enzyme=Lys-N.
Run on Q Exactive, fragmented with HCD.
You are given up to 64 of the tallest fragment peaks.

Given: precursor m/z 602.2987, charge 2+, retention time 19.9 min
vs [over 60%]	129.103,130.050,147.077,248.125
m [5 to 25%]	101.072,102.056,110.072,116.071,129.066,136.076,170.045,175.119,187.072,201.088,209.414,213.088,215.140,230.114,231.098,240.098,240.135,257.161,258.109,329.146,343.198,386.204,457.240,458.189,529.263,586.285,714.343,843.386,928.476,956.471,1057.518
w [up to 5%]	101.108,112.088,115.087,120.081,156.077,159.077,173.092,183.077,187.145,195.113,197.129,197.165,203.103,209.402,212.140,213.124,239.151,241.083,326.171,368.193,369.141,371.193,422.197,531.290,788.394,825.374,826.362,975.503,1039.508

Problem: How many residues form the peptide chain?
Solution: 10 residues.

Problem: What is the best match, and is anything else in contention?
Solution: KQEAEQELTQ [0.99]

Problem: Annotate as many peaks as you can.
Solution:
101.072 Q immonium
101.108 a1
102.056 E immonium
129.066 y1-H2O
130.050 y1-NH3
147.077 y1
173.092 internal EA-CO
183.077 internal EA-H2O
187.145 internal LT-CO
197.129 internal LT-H2O
201.088 internal EA
215.140 internal LT
230.114 y2-H2O
231.098 y2-NH3
239.151 b2-H2O
240.098 internal QE-H2O
240.135 b2-NH3
248.125 y2
257.161 b2
258.109 internal QE
329.146 internal QEA
343.198 y3-H2O
368.193 b3-H2O
371.193 internal QEL
386.204 b3
422.197 b7²⁺
457.240 b4
458.189 internal QEAE
529.263 b9²⁺
586.285 b5
714.343 b6
825.374 b7-H2O
826.362 b7-NH3
843.386 b7
928.476 a8
956.471 b8
1039.508 b9-H2O
1057.518 b9

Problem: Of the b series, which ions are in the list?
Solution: b2, b3, b4, b5, b6, b7, b8 and b9.